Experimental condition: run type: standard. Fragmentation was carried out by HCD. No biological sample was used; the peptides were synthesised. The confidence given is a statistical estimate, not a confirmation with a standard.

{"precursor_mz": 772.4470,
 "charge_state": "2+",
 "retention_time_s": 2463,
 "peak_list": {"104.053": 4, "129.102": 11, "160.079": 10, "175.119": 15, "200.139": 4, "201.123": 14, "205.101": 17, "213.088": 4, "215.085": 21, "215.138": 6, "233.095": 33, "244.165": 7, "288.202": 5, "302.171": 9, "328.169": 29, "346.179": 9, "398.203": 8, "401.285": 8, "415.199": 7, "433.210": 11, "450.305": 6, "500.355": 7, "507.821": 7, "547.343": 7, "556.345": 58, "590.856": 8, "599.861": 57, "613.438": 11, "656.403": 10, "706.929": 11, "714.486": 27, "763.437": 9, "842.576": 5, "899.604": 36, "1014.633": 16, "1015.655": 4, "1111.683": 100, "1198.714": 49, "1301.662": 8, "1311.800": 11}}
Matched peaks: y10 1111.683, y10 2+ 556.345, y11 2+ 599.861, y11 1198.714, y8 899.604, b2 233.095, b3-H2O 328.169, y6 714.486, b2-H2O 215.085, a2 205.101, y9 1014.633, y1 175.119, internal IS 201.123, b4 433.210, y12 1311.800, y13 2+ 706.929, y5 613.438, y12 2+ 656.403, internal TIS 302.171, precursor-H2O 2+ 763.437, b3 346.179, y11-H2O 2+ 590.856, internal PDGK 398.203, y3 401.285, y10-H2O 2+ 547.343, y4 500.355, b4-H2O 415.199, y9 2+ 507.821, y8 2+ 450.305, internal TI 215.138, y2 288.202, y7 842.576, internal PD 213.088, imm M 104.053
Candidate: MTISPDGKTLVILR 99%
Chemical formula: C68H122N18O20S; Precursor mass error: -0.6 ppm; Matched intensity: 93%; Bonds covered: 13 of 13